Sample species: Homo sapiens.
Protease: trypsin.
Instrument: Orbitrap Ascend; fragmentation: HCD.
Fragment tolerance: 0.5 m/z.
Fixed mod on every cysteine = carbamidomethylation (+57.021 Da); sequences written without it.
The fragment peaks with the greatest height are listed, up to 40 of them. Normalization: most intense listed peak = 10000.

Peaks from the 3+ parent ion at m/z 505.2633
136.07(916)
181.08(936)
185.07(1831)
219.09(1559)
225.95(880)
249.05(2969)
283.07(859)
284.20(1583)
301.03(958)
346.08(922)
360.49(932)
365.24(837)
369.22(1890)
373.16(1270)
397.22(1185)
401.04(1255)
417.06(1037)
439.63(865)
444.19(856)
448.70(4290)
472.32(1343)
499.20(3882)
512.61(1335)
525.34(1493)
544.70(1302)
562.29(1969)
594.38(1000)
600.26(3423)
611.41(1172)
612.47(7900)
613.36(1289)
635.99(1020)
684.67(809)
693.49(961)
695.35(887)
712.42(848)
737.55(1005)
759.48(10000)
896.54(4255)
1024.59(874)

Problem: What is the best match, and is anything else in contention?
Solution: QDFVQHFSQIVR[Label:13C(6)15N(4)] - 99%

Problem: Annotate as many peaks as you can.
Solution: 185.07 y1, 284.20 y2, 369.22 b6-H2O 2+ or y9-H2O 3+, 373.16 b3-H2O, 397.22 y3, 448.70 y7 2+, 499.20 precursor-H2O 3+, 525.34 y4, 562.29 y9 2+, 594.38 y5-H2O, 600.26 b5-H2O, 612.47 y5, 613.36 y5 iso1, 635.99 y10 2+, 693.49 y11 2+, 759.48 y6, 896.54 y7, 1024.59 y8

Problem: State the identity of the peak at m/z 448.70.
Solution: The ion y7 2+ accounts for m/z 448.70: the last 7 residues (HFSQIVR), charge 2+.

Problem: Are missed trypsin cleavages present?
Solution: There are none.

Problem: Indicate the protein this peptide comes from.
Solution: Farnesyl pyrophosphate synthase (FDPS, P14324), residues 81 to 92.